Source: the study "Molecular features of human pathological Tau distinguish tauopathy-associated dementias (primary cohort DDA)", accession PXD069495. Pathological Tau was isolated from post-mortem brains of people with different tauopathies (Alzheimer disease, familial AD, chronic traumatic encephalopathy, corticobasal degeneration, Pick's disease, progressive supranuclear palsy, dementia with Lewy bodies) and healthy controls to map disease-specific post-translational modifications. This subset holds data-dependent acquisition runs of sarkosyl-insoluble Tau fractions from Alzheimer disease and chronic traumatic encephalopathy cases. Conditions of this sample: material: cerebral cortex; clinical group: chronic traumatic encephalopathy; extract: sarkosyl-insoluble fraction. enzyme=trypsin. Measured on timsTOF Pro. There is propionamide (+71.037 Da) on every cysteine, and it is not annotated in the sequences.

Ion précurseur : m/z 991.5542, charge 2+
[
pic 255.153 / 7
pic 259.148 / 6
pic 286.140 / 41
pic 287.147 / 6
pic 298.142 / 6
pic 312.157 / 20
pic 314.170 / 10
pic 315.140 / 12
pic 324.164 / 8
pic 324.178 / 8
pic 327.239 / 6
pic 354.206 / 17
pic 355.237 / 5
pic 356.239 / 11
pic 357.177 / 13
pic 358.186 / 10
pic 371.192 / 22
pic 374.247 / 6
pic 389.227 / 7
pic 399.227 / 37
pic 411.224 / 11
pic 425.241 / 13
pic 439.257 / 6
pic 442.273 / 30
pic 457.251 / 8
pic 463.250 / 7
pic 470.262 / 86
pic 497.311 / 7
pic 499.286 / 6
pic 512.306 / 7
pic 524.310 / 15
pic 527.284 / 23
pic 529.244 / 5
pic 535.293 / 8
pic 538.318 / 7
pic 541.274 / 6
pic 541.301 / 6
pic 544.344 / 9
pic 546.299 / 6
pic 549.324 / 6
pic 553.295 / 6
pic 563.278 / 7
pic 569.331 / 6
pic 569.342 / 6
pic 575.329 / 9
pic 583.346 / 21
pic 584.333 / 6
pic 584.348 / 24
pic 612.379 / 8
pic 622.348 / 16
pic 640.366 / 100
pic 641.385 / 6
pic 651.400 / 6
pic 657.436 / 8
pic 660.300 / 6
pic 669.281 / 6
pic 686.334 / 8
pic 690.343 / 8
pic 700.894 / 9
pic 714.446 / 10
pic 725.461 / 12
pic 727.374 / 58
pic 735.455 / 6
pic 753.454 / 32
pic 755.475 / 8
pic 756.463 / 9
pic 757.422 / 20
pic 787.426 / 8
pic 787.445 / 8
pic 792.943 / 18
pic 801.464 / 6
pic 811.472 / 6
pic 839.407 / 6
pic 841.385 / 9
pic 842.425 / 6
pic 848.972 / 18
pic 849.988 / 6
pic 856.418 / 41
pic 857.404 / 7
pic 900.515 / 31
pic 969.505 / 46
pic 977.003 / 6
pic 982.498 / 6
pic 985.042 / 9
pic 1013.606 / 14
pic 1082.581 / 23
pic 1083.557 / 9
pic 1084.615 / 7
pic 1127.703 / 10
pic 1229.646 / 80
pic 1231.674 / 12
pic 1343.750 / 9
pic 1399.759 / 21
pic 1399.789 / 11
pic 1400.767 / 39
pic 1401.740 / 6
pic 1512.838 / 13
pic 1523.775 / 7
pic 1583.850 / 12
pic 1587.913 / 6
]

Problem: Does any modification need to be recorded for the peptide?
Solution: No, none to report.

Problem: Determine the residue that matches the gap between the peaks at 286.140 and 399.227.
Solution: The separation is 113.087, consistent with leucine or isoleucine (L/I) at residue mass 113.084.

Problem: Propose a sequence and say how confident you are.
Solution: DAVIALGIFLIESDLQHK (99%)

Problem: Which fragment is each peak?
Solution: 286.140 (b3) | 355.237 (internal AVIA) | 357.177 (internal DLQ) | 374.247 (internal IFL) | 399.227 (b4) | 470.262 (b5) | 583.346 (b6) | 622.348 (b7-H2O) | 640.366 (b7) | 725.461 (a8) | 727.374 (y6) | 735.455 (b8-H2O) | 753.454 (b8) | 848.972 (y15(2+)) | 856.418 (y7) | 900.515 (b9) | 969.505 (y8) | 1013.606 (b10) | 1082.581 (y9) | 1229.646 (y10) | 1399.759 (y12) | 1512.838 (y13) | 1583.850 (y14)

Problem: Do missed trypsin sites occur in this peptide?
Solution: No missed sites.

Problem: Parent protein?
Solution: Phosphatidylinositol 4-kinase alpha (PI4KA, P42356), residues 76 to 93.